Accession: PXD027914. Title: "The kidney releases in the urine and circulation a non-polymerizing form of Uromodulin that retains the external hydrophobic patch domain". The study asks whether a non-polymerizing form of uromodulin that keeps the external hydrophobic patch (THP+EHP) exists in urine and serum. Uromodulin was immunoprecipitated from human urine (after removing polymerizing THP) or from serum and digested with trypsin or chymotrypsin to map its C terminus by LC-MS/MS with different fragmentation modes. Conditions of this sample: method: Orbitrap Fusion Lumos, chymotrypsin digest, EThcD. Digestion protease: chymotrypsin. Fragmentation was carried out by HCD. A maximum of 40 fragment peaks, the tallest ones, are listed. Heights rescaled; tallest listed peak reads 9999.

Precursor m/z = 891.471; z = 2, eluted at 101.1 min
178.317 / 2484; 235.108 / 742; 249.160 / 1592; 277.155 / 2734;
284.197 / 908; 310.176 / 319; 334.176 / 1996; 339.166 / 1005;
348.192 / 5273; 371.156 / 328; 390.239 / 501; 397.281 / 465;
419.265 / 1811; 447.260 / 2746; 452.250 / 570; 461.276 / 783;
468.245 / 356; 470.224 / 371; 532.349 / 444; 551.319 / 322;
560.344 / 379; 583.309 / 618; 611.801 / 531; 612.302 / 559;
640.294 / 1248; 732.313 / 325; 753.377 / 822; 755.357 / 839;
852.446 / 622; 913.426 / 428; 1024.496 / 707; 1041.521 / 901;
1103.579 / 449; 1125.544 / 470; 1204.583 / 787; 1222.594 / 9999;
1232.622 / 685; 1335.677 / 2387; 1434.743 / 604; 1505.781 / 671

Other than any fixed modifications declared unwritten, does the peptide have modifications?
No, none.

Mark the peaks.
310.176 -> y2, 468.245 -> y4, 640.294 -> y6, 753.377 -> y7, 852.446 -> y8, 1024.496 -> y10, 1125.544 -> y11, 1222.594 -> y12, 611.801 -> y12(2+), 1335.677 -> y13, 1434.743 -> y14, 1505.781 -> y15, 277.155 -> b2, 348.192 -> b3, 447.260 -> b4, 560.344 -> b5, 1204.583 -> y12-H2O, 249.160 -> a2, 419.265 -> a4, 532.349 -> a5, 235.108 -> int(YA), 284.197 -> int(AVL), 334.176 -> int(YAV), 371.156 -> int(PTGD), 470.224 -> int(PTGDV), 583.309 -> int(PTGDVI), 612.302 -> y12(2+) isotope

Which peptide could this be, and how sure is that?
IYAVLPTGDVIGDSAKY
Conf.: high, 99%

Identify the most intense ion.
m/z 1222.594 = y12; the last 12 residues (PTGDVIGDSAKY), charge 1+.

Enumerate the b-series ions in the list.
b2, b3, b4 and b5.